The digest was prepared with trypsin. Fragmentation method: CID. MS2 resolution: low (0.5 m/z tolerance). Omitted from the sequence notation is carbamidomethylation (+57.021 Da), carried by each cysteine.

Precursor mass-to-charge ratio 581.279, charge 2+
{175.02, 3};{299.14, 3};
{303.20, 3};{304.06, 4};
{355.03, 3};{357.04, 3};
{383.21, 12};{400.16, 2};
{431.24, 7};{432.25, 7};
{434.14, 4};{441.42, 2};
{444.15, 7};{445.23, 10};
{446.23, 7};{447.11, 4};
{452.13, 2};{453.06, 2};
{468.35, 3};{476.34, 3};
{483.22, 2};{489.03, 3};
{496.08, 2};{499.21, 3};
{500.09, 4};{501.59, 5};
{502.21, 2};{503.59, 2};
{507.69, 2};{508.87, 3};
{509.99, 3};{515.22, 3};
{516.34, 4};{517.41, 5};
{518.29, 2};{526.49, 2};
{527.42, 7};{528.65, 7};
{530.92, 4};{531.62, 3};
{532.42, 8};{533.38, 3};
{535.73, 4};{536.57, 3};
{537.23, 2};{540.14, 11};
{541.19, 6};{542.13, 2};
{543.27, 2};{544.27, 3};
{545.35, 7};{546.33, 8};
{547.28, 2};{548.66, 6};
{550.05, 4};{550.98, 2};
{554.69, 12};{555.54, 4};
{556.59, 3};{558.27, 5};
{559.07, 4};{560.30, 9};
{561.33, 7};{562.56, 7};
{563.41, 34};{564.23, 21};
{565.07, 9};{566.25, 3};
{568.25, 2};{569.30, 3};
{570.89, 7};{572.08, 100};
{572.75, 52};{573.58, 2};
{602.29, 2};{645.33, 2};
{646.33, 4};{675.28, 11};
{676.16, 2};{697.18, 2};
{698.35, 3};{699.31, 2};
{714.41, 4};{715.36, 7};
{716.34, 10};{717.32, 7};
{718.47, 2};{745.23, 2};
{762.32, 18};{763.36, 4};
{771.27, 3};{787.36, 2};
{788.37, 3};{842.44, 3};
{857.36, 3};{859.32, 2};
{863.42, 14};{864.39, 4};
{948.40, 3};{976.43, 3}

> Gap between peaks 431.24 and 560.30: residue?
gap=129.06; residue=glutamate (E); residue mass=129.04

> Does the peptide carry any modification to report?
The answer is no.

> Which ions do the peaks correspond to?
y1 = 175.02, y2 = 303.20, y4 = 431.24, y5 = 560.30, y6 = 675.28, y7 = 762.32, y8 = 863.42, y9 = 976.43, b3 = 299.14, b4 = 400.16, b6 = 602.29, b8 = 788.37, b9 = 859.32, b4-17 = 383.21, b8-17 = 771.27, b9-17 = 842.44, p-18^2+ = 572.08, y6 13C = 676.16, y7 13C = 763.36, y8 13C = 864.39

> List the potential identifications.
QGLTSDEGAQR
How sure: very strong, 99%

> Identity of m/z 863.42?
m/z 863.42 = y8; the last 8 residues (TSDEGAQR), charge 1+.

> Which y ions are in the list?
y1, y2, y4, y5, y6, y7, y8 and y9.

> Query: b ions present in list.
b3, b4, b6, b8 and b9.

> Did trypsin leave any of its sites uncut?
Zero missed sites.